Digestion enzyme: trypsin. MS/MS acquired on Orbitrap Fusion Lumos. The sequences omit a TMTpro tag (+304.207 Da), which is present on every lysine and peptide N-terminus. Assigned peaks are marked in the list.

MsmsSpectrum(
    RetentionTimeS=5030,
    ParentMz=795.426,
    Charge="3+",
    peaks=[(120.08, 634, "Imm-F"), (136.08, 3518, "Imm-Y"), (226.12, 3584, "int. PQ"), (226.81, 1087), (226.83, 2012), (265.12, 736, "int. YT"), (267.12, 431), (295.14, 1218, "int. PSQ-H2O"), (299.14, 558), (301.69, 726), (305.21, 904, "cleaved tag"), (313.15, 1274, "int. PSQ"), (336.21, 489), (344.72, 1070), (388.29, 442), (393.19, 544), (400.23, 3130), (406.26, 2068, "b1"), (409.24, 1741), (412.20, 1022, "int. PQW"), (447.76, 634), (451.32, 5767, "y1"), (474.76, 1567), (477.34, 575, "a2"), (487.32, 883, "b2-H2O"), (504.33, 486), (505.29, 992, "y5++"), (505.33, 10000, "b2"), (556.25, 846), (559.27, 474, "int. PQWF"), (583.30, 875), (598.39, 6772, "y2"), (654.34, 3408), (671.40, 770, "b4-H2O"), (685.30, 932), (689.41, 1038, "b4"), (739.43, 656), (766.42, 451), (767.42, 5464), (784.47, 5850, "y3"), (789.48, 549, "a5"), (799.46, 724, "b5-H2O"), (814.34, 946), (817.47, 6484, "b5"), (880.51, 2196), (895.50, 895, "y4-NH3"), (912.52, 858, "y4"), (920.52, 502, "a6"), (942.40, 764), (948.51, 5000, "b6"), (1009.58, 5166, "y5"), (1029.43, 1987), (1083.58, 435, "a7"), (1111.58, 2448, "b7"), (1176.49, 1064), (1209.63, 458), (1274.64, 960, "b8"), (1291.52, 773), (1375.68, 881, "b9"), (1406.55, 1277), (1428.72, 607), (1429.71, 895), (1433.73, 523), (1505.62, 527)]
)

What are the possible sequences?
1. TVPSQMYYTPQWFK [0.99]
Another precursor seems to contribute: YDAILVDDFSQEEYMSR [z=3] - 393.19 [y3]; 556.25 [y4]; 583.30 [b2]; 654.34 [b3]; 685.30 [y5]; 767.42 [b4]; 814.34 [y6]; 880.51 [b5]; 942.40 [y7]; 1029.43 [y8]; 1176.49 [y9]; 1209.63 [b8]; 1291.52 [y10]; 1406.55 [y11]; 1505.62 [y12]